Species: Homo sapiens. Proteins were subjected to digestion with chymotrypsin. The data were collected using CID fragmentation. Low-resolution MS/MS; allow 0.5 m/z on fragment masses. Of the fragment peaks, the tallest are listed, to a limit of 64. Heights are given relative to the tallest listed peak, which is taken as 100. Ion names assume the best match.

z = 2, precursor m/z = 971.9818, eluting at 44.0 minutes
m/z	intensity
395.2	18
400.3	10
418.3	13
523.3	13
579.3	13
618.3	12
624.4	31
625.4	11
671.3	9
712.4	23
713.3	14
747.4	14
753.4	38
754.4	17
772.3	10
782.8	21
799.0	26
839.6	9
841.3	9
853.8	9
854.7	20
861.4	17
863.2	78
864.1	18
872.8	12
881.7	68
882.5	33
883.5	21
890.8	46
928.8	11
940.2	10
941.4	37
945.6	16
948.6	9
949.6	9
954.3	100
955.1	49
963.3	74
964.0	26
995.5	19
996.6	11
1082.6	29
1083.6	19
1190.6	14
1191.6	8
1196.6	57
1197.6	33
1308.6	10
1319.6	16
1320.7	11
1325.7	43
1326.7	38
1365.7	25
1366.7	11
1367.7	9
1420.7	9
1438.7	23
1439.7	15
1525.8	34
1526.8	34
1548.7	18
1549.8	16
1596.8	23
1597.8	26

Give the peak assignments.
395.2 → y3
523.3 → y4
624.4 → y5
753.4 → y6
882.5 → y7
995.5 → y8
1082.6 → y9
1196.6 → y10
1325.7 → y11
1438.7 → y12
1525.8 → y13
1596.8 → y14
799.0 → y14²⁺
863.2 → y15²⁺
928.8 → y16²⁺
418.3 → b4
618.3 → b6
747.4 → b7
861.4 → b8
948.6 → b9
1190.6 → b11
1319.6 → b12
1420.7 → b13
1548.7 → b14
881.7 → b16²⁺
1308.6 → y11-NH3
400.3 → b4-H2O
963.3 → parent-H2O²⁺
625.4 → y5 iso1
754.4 → y6 iso1
883.5 → y7 iso1
996.6 → y8 iso1
1083.6 → y9 iso1
1191.6 → b11 iso1
1197.6 → y10 iso1
1320.7 → b12 iso1
1326.7 → y11 iso1
1439.7 → y12 iso1
1526.8 → y13 iso1
1549.8 → b14 iso1
1597.8 → y14 iso1

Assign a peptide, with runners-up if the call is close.
SMKASLENSLEETKGRY (confidence 99%)

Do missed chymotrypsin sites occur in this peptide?
Cleavage was missed after L6 and L10, for a total of 2.

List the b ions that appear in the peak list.
b4, b6, b7, b8, b9, b11, b12, b13, b14 and b16.